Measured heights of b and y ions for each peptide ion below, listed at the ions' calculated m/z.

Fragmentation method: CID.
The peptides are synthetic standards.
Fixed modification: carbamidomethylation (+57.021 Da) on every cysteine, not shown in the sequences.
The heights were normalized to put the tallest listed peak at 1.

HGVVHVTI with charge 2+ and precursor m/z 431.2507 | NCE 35
(132.1019, 0.01) y1|(195.0876, 0.02) b2|(233.1496, 0.29) y2|(265.6453, 0.30) b5^2+
(294.1561, 0.02) b3|(315.1795, 0.37) b6^2+|(332.2180, 0.03) y3|(365.7034, 1.00) b7^2+
(393.2245, 0.07) b4|(469.2769, 0.02) y4|(530.2834, 0.27) b5|(568.3453, 0.02) y5
(629.3518, 0.40) b6|(724.4352, 0.04) y7|(730.3995, 0.01) b7

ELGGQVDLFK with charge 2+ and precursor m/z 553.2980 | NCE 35
(243.1339, 0.21) b2|(294.1812, 0.39) y2|(311.1840, 0.06) y5^2+|(357.1768, 0.03) b4
(375.2133, 0.15) y6^2+|(403.7240, 0.03) y7^2+|(407.2653, 0.18) y3|(432.2347, 0.61) y8^2+
(485.2354, 0.06) b5|(488.7767, 0.15) y9^2+|(522.2922, 1.00) y4|(621.3607, 1.00) y5
(699.3308, 0.06) b7|(749.4192, 0.21) y6|(806.4407, 0.09) y7|(812.4149, 0.06) b8
(863.4622, 0.42) y8|(959.4833, 0.06) b9

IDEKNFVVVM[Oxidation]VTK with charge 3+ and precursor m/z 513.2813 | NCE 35
(229.1183, 0.05) b2|(243.6316, 0.03) b4^2+|(247.6358, 0.02) y4^2+|(248.1605, 0.03) y2
(297.1700, 0.07) y5^2+|(300.6530, 0.01) b5^2+|(347.2289, 0.25) y3|(358.1609, 0.02) b3
(374.1872, 0.06) b6^2+|(396.2384, 0.04) y7^2+|(423.7214, 0.38) b7^2+|(469.7726, 0.10) y8^2+
(473.2556, 0.19) b8^2+|(486.2558, 0.08) b4|(494.2643, 0.70) y4|(522.7899, 0.02) b9^2+
(526.7941, 0.05) y9^2+|(590.8416, 0.07) y10^2+|(593.3327, 0.39) y5|(596.3076, 0.04) b10^2+
(600.2988, 0.08) b5|(645.8417, 0.07) b11^2+|(655.3629, 0.22) y11^2+|(692.4011, 1.00) y6
(696.3656, 0.13) b12^2+|(712.8763, 0.53) y12^2+|(747.3672, 0.25) b6|(791.4695, 0.03) y7
(846.4356, 0.17) b7|(945.5040, 0.03) b8

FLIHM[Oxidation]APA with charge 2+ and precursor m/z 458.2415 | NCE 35
(187.1077, 0.42) y2|(258.1448, 0.03) y3|(261.1598, 0.11) b2|(328.1653, 0.01) y6^2+
(329.6727, 0.01) b5^2+|(365.1913, 0.08) b6^2+|(374.2438, 0.03) b3|(384.7073, 0.02) y7^2+
(405.1802, 0.04) y4|(413.7177, 0.40) b7^2+|(511.3027, 0.03) b4|(542.2391, 0.07) y5
(655.3232, 0.29) y6|(658.3381, 0.04) b5|(729.3752, 1.00) b6|(768.4073, 0.02) y7

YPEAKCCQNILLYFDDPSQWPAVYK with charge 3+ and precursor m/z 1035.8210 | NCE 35
(310.1761, 0.10) y2|(390.1660, 0.03) b3|(409.2445, 0.05) y3|(461.2031, 0.02) b4
(480.2816, 0.03) y4|(519.2126, 0.01) b8^2+|(538.2822, 0.09) y9^2+|(576.2341, 0.03) b9^2+
(577.3344, 0.65) y5|(589.2980, 0.05) b5|(595.7957, 0.04) y10^2+|(632.7761, 0.08) b10^2+
(653.3091, 0.02) y11^2+|(689.3181, 0.22) b11^2+|(726.8433, 0.04) y12^2+|(745.8602, 0.44) b12^2+
(749.3287, 0.07) b6|(763.4138, 0.42) y6|(808.3750, 0.11) y13^2+|(827.3918, 0.32) b13^2+
(864.9171, 0.04) y14^2+|(891.4723, 0.09) y7|(900.9260, 0.32) b14^2+|(909.3593, 0.04) b7
(921.4590, 0.05) y15^2+|(958.4395, 0.52) b15^2+|(978.0011, 0.02) y16^2+|(978.5043, 0.11) y8
(1015.9529, 1.00) b16^2+|(1064.4794, 0.02) b17^2+|(1075.5571, 0.77) y9|(1099.0519, 0.05) y18^2+
(1107.9954, 0.09) b18^2+|(1151.4608, 0.05) b9|(1172.0247, 0.30) b19^2+|(1179.0671, 0.01) y19^2+
(1190.5841, 0.34) y10|(1259.0825, 0.03) y20^2+|(1264.5449, 0.30) b10|(1305.6110, 0.47) y11
(1313.5907, 0.04) b21^2+|(1323.1300, 0.03) y21^2+|(1349.1093, 0.09) b22^2+|(1358.6486, 0.01) y22^2+
(1377.6290, 0.11) b11|(1398.6434, 0.55) b23^2+|(1452.6794, 0.34) y12|(1471.6962, 0.03) y24^2+
(1480.1752, 0.03) b24^2+|(1490.7130, 0.12) b12|(1615.7427, 0.24) y13|(1653.7764, 0.05) b13
(1728.8268, 0.05) y14|(1841.9109, 0.02) y15|(1915.8717, 0.01) b15

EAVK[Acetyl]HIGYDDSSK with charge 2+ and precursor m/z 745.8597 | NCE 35
(234.1448, 0.02) y2|(300.1554, 0.14) b3|(321.1768, 0.16) y3|(357.6507, 0.47) y6^2+
(360.7056, 0.03) b6^2+|(386.1614, 0.02) y7^2+|(389.2163, 0.11) b7^2+|(436.2038, 0.26) y4
(442.7034, 0.09) y8^2+|(470.2609, 0.76) b4|(470.7480, 0.12) b8^2+|(511.2329, 0.07) y9^2+
(528.2615, 0.13) b9^2+|(551.2308, 0.15) y5|(585.7749, 0.02) b10^2+|(596.2856, 0.41) y10^2+
(607.3198, 0.24) b5|(629.2910, 0.02) b11^2+|(645.8199, 0.47) y11^2+|(672.8069, 0.05) b12^2+
(681.3384, 0.33) y12^2+|(714.2941, 0.23) y6|(720.4039, 0.55) b6|(771.3156, 1.00) y7
(777.4254, 0.07) b7|(884.3996, 0.56) y8|(940.4887, 0.06) b8|(1021.4585, 0.89) y9
(1055.5156, 0.27) b9|(1170.5426, 0.21) b10|(1191.5641, 0.24) y10|(1257.5746, 0.05) b11
(1290.6324, 0.03) y11|(1344.6067, 0.05) b12|(1361.6696, 0.02) y12

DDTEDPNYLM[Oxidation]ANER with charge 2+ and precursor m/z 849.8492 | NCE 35
(304.1616, 0.04) y2|(332.1089, 0.04) b3|(418.2045, 0.07) y3|(461.1514, 0.05) b4
(489.2416, 0.21) y4|(513.7373, 0.01) y8^2+|(562.2637, 0.17) y9^2+|(576.1784, 0.25) b5
(619.7772, 0.10) y10^2+|(636.2770, 0.36) y5|(673.2311, 0.02) b6|(684.2985, 0.05) y11^2+
(734.8223, 0.15) y12^2+|(749.3610, 0.43) y6|(787.2740, 0.06) b7|(792.3358, 0.01) y13^2+
(912.4244, 0.13) y7|(950.3374, 0.28) b8|(1026.4673, 0.03) y8|(1063.4215, 0.21) b9
(1123.5200, 1.00) y9|(1210.4569, 0.14) b10|(1238.5470, 0.40) y10|(1281.4940, 0.07) b11
(1367.5896, 0.03) y11|(1395.5369, 0.04) b12|(1524.5795, 0.04) b13

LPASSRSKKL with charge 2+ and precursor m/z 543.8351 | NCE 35
(211.1441, 0.04) b2|(260.1969, 0.14) y2|(282.1812, 0.04) b3|(369.2133, 0.01) b4
(414.2403, 0.04) b8^2+|(438.7667, 0.09) y8^2+|(456.2453, 0.01) b5|(475.3239, 0.02) y4
(478.2878, 0.81) b9^2+|(487.2931, 1.00) y9^2+|(612.3464, 0.01) b6|(631.4250, 0.01) y5
(718.4570, 0.03) y6|(805.4890, 0.06) y7|(827.4734, 0.33) b8|(876.5261, 0.17) y8
(973.5789, 0.04) y9